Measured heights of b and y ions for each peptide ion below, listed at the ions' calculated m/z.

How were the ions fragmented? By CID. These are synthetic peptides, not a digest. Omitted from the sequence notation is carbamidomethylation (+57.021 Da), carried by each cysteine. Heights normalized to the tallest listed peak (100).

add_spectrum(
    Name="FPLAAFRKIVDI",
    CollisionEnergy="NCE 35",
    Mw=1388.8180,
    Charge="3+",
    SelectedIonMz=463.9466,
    m_z=[132.10, 245.13, 247.13, 294.19, 346.20, 358.21, 372.24, 402.23, 429.25, 445.78, 459.28, 466.28, 500.29, 516.81, 572.36, 573.36, 587.38, 621.88, 629.87, 647.36, 743.48, 803.46, 890.55, 961.58, 1032.62],
    ab=[0.5, 8.4, 3.1, 0.6, 5.5, 2.2, 1.7, 1.5, 2.7, 5.2, 0.7, 0.1, 0.6, 13.4, 8.8, 71.2, 1.7, 100.0, 15.2, 0.8, 0.5, 0.1, 0.3, 0.4, 0.2],
    ann=["y1", "b2", "y2", "y5 2+", "y3", "b3", "y6 2+", "b7 2+", "b4", "y7 2+", "y4", "b8 2+", "b5", "y9 2+", "b10 2+", "y10 2+", "y5", "y11 2+", "b11 2+", "b6", "y6", "b7", "y7", "y8", "y9"]
)

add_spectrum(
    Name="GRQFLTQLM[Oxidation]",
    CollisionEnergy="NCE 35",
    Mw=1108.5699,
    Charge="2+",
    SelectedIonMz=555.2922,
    m_z=[166.05, 214.13, 245.13, 279.14, 301.67, 342.19, 352.20, 407.20, 416.23, 472.77, 489.26, 508.24, 526.78, 602.34, 621.33, 703.39, 768.40, 831.45, 896.45, 944.53],
    ab=[17.1, 4.0, 0.1, 45.3, 0.1, 5.1, 0.4, 24.6, 5.1, 18.8, 18.4, 77.6, 0.7, 100.0, 12.1, 42.8, 4.2, 67.8, 3.7, 66.7],
    ann=["y1", "b2", "b4 2+", "y2", "b5 2+", "b3", "b6 2+", "y3", "b7 2+", "b8 2+", "b4", "y4", "y8 2+", "b5", "y5", "b6", "y6", "b7", "y7", "b8"]
)

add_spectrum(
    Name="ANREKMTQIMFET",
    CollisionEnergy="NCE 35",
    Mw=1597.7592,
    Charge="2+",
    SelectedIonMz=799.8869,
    m_z=[249.11, 342.19, 365.69, 396.18, 416.21, 471.23, 480.24, 527.22, 536.78, 599.33, 602.30, 629.30, 640.30, 675.84, 707.35, 730.37, 740.36, 764.37, 768.36, 831.41, 869.41, 959.47, 1000.45, 1072.56, 1128.54, 1203.60, 1257.59, 1350.67, 1413.69, 1479.71],
    ab=[2.8, 3.0, 0.4, 3.2, 1.3, 10.0, 3.8, 6.4, 14.3, 14.4, 22.5, 6.1, 7.1, 41.8, 5.0, 17.1, 100.0, 3.8, 64.8, 8.5, 4.0, 23.5, 1.6, 48.4, 3.6, 28.4, 1.7, 5.5, 0.3, 0.2],
    ann=["y2", "b3", "b6 2+", "y3", "b7 2+", "b4", "b8 2+", "y4", "b9 2+", "b5", "b10 2+", "y10 2+", "y5", "b11 2+", "y11 2+", "b6", "b12 2+", "y12 2+", "y6", "b7", "y7", "b8", "y8", "b9", "y9", "b10", "y10", "b11", "y11", "b12"]
)

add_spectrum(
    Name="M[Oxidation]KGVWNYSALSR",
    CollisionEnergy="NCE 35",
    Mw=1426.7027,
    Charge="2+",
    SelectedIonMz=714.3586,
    m_z=[262.15, 276.14, 333.16, 375.24, 405.71, 432.23, 446.27, 448.21, 491.73, 498.75, 527.24, 533.30, 548.28, 576.79, 618.31, 627.30, 640.84, 696.37, 732.35, 810.41, 895.41, 982.45, 996.49, 1053.48, 1095.56, 1152.58, 1166.57, 1253.60, 1280.67],
    ab=[5.3, 13.5, 6.1, 6.7, 1.7, 21.1, 7.3, 1.1, 0.4, 0.3, 1.9, 18.9, 0.6, 1.7, 12.5, 2.2, 5.9, 49.4, 3.8, 39.1, 4.7, 3.0, 100.0, 1.8, 17.0, 70.5, 4.8, 2.9, 0.9],
    ann=["y2", "b2", "b3", "y3", "y7 2+", "b4", "y4", "b7 2+", "b8 2+", "y8 2+", "b9 2+", "y5", "y9 2+", "y10 2+", "b5", "b11 2+", "y11 2+", "y6", "b6", "y7", "b7", "b8", "y8", "b9", "y9", "y10", "b10", "b11", "y11"]
)

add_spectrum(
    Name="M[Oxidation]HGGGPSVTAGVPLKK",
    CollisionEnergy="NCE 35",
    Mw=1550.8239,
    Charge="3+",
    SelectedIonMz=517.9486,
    m_z=[147.11, 200.08, 243.18, 275.21, 277.11, 285.10, 292.71, 320.63, 321.22, 342.12, 356.74, 370.16, 399.14, 407.26, 420.69, 456.17, 456.21, 456.80, 485.34, 500.31, 534.25, 553.22, 577.35, 582.78, 584.41, 605.86, 634.37, 639.32, 640.25, 641.43, 702.90, 703.37, 712.47, 739.32, 813.52, 840.37, 911.40, 912.59, 968.43, 999.62, 1067.49],
    ab=[1.0, 0.5, 1.5, 2.4, 2.1, 10.7, 0.9, 2.3, 2.2, 3.7, 11.0, 6.8, 1.6, 28.1, 19.7, 9.5, 9.5, 8.8, 100.0, 19.3, 2.9, 2.0, 4.1, 0.5, 7.7, 10.2, 64.8, 3.2, 9.5, 59.4, 7.6, 10.3, 35.4, 19.2, 19.0, 2.9, 1.9, 0.9, 4.3, 0.2, 5.2],
    ann=["y1", "b4 2+", "y4 2+", "y2", "b6 2+", "b2", "y5 2+", "b7 2+", "y6 2+", "b3", "y7 2+", "b8 2+", "b4", "y8 2+", "b9 2+", "b5", "b10 2+", "y9 2+", "y4", "y10 2+", "b12 2+", "b6", "y12 2+", "b13 2+", "y5", "y13 2+", "y14 2+", "b14 2+", "b7", "y6", "y15 2+", "b15 2+", "y7", "b8", "y8", "b9", "b10", "y9", "b11", "y10", "b12"]
)